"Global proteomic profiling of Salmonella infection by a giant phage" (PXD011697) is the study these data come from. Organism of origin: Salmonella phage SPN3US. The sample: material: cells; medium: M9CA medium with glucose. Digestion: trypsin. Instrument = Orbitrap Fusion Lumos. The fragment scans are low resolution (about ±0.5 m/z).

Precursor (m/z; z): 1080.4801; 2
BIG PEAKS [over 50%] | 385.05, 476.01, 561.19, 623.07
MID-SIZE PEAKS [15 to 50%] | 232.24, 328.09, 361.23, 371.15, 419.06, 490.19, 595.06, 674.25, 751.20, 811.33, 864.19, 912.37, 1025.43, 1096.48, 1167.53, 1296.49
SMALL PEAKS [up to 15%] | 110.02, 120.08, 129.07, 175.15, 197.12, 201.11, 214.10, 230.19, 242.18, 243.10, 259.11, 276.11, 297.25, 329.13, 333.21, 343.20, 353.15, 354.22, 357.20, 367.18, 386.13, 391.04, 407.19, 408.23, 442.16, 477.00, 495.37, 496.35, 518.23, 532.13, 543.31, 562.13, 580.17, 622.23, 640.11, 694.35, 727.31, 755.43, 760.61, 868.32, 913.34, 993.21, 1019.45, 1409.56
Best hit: unknown
Precursor neutral mass: 2158.946 Da